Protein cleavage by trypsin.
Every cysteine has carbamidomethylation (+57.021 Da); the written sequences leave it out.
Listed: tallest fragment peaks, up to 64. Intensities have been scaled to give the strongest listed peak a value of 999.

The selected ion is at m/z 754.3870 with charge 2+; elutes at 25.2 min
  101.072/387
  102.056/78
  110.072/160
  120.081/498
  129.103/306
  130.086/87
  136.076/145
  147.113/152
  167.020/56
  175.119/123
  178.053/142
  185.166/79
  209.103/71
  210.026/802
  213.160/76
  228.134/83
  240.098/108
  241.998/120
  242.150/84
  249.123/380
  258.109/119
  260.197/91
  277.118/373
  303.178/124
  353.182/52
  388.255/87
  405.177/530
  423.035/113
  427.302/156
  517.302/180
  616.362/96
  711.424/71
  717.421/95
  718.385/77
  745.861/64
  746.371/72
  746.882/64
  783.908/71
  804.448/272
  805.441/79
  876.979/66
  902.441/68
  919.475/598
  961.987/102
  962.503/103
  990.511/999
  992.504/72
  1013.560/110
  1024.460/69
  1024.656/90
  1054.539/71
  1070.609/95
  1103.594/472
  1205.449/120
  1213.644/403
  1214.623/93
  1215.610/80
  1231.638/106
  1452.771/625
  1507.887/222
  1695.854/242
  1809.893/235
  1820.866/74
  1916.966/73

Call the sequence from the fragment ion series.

The precursor has m/z 754.3870 and charge 2+, which gives a neutral mass of 1506.759 Da.

From the C-terminus, the y series, with water plus one proton (19.018) as its origin:
y1 147.113: +128.095 = K
y2 260.197: +113.084 = L/I
y3 388.255: +128.058 = Q
y4 517.302: +129.047 = E
y5 616.362: +99.060 = V
y6 717.421: +101.059 = T
y7 804.448: +87.027 = S
y8 919.475: +115.027 = D
y9 990.511: +71.036 = A
y10 1103.594: +113.083 = L/I
Subtracting the last y ion from MH+: 404.17 = unidentified residues

From the N-terminus, the b series, with one proton (1.007) as its origin:
b2 277.118: +276.111 = maybe E + F; order not shown
b3 405.177: +128.059 = Q

So far the sequence reads [276.111]QLADSTVEQLK, with masses in place of the unread parts. Read L as L or I.

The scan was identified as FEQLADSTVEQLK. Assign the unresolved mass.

- FE: calculated 276.111, observed 276.111
The peptide's calculated mass is 1506.757 Da.

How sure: 0.99
Labelled peaks: 101.072: imm. Q; 102.056: imm. E; 120.081: imm. F; 129.103: y1-H2O; 130.086: y1-NH3; 147.113: y1; 240.098: internal-EQ-H2O; 242.150: internal-QL; 249.123: a2; 258.109: internal-EQ; 260.197: y2; 277.118: b2; 388.255: y3; 405.177: b3; 517.302: y4; 616.362: y5; 717.421: y6; 804.448: y7; 902.441: y8-NH3; 919.475: y8; 990.511: y9; 1103.594: y10; 1213.644: y11-H2O; 1214.623: y11-NH3